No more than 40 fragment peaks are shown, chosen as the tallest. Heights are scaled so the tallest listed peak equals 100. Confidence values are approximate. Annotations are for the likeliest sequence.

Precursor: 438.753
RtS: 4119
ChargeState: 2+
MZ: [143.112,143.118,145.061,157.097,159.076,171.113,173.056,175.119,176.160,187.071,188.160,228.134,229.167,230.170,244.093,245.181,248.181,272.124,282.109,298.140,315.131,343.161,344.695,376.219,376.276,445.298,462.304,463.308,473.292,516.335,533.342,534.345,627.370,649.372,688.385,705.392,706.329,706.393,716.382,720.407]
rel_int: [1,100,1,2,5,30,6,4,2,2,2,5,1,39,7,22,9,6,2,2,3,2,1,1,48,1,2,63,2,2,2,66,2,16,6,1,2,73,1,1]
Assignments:
  376.276 y1 +K(tmt)
  463.308 y2 +S
  534.345 y3 +A
  649.372 y4 +D
  706.393 y5 +G
  171.113 b2 +AV
  228.134 b3 +G
  343.161 b4 +D
  445.298 y2-18
  516.335 y3-18
  688.385 y5-18
  344.695 y5-18^2
  143.118 a2
  145.061 int. GD-28
  157.097 int. VG
  159.076 int. AS
  173.056 int. GD
  187.071 int. DA
  244.093 int. GDA
  272.124 int. VGD
  230.170 whole tag
Proposed sequence: AVGDASK(tmt)
Match confidence: 98%
Chemical formula: C34[13C]4H66N9[15N]O13 | Theoretical neutral mass: 875.4915 Da | Explained intensity: 89% | Bond coverage: 5 of 6 | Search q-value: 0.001 | Protein match: Talin-1 (TLN1, Q9Y490) | Protein positions: 1215-1221 | Taxon: Homo sapiens | Observed mass: 875.491 Da | Order not shown by the fragments: A1-V2

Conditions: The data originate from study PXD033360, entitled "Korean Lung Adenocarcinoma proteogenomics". Sample from Homo sapiens. Sample conditions: material: lung tissue; clinical group: never-smoker lung adenocarcinoma without EGFR or ALK alteration; extract: tryptic peptides, high-pH reversed-phase fraction, global proteome; fraction: 11. Protease used: trypsin. For these measurements the instrument was Q Exactive and fragmentation was done by HCD.